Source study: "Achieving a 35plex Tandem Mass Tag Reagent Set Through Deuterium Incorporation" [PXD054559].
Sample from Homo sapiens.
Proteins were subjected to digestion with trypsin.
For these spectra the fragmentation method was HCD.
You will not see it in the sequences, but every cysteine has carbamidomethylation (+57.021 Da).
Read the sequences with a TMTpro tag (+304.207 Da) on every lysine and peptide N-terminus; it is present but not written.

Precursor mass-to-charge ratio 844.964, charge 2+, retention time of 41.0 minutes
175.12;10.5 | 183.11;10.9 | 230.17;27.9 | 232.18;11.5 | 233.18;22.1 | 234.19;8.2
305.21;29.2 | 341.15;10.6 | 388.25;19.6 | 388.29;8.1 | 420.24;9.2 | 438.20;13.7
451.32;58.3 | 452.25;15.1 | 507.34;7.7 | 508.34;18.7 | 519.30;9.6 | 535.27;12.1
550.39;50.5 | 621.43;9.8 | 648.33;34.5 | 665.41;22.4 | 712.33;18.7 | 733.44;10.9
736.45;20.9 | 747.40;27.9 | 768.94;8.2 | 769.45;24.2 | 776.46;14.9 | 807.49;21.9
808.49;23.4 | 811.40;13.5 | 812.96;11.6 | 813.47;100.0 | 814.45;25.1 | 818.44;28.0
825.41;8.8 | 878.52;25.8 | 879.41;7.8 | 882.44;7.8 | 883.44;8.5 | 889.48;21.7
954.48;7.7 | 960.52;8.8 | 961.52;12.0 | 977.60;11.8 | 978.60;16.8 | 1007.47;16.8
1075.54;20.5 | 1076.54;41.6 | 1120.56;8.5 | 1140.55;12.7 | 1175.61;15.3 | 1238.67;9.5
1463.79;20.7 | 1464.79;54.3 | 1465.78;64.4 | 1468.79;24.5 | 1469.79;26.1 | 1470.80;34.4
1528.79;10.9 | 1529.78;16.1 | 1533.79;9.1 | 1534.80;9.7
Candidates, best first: {"M[+15.9949]MEVAAADVK": 0.98}
Mods: oxidation on M1 | Backbone bonds with an ion: 8 of 9 | Protein match: Cytosolic non-specific dipeptidase (CNDP2, Q96KP4) | Protein positions: 44-53 | Species: Homo sapiens | Observed mass: 1687.913 Da | Residues whose order the peaks leave open: M2-E3
Peak identities:
305.21: intact tag
451.32: y1
452.25: b1
519.30: b2-CH4SO
550.39: y2
648.33: b3-CH4SO
665.41: y3
712.33: b3
736.45: y4
747.40: b4-CH4SO
807.49: y5
811.40: b4
812.96: precursor-CH4SO++
818.44: b5-CH4SO
878.52: y6
882.44: b5
883.44: b5 13C
889.48: b6-CH4SO
960.52: b7-CH4SO
977.60: y7
1075.54: b8-CH4SO